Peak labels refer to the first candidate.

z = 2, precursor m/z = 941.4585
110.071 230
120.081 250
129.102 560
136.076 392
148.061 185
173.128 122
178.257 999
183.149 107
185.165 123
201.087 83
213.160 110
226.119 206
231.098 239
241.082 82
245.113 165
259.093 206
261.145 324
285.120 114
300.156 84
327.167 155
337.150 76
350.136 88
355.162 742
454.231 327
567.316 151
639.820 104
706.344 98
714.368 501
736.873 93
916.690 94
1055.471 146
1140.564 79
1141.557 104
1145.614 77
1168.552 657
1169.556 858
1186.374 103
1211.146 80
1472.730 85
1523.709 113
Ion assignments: Y immonium (136.076); y1 (148.061); int PGA (226.119); y2 (261.145); int GEL (300.156); b3 (350.136); int PGAE (355.162); int PGAEV (454.231); int PGAEVL (567.316); y7 (714.368); b9 (1055.471); a10 (1140.564); a10 13C (1141.557); b10 (1168.552); b10 13C (1169.556)
What it could be:
1. YGELDAKDYIPGAEVLE (confidence 0.90)
Modified residues: none; Chemical formula: C85H128N18O30; Bonds covered: 5 of 16; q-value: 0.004; Protein: Protein SDA1 homolog (SDAD1, Q9NVU7); Location: 467-483; Protein's organism: Homo sapiens; Stretches of unproven order: Y1-E3, L4-Y9, P11-V15

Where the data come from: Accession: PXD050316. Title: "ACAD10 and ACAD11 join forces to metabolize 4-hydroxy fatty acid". The sample analysed here came from Homo sapiens. Experimental condition: material: cell lysate affinity pull-down; extract: anti-HA pull-down. Protease for the digest: Glu-C. Instrument = Orbitrap Fusion Lumos; fragmentation = HCD.